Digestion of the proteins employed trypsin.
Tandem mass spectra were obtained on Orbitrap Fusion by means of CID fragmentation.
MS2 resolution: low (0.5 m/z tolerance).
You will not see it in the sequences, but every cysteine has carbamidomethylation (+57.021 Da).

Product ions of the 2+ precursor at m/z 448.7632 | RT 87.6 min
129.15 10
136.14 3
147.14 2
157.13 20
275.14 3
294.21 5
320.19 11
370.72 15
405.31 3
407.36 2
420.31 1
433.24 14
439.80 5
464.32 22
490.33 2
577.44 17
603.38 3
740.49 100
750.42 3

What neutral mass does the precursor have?
Neutral mass: 895.512 Da; formula: (m/z − 1.00728) × 2.

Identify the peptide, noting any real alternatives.
GVYLGIFK, probability 0.99

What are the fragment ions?
129.15 (a2 or y1-H2O) | 136.14 (imm Y) | 147.14 (y1) | 157.13 (b2) | 294.21 (y2) | 320.19 (b3) | 370.72 (y6++) | 405.31 (a4) | 407.36 (y3) | 433.24 (b4) | 439.80 (precursor-H2O++) | 464.32 (y4) | 490.33 (b5) | 577.44 (y5) | 603.38 (b6) | 740.49 (y6) | 750.42 (b7)

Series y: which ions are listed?
y1, y2, y3, y4, y5 and y6.

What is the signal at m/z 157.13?
The peak at m/z 157.13 is the ion b2, which here means the first 2 residues (GV), charge 1+.

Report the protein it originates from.
Uncharacterized protein (AB1Y20_019981, A0AB34JTT7), residues 578 to 585.

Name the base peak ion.
Ion: y6. m/z: 740.49. Corresponds to the last 6 residues (YLGIFK), charge 1+.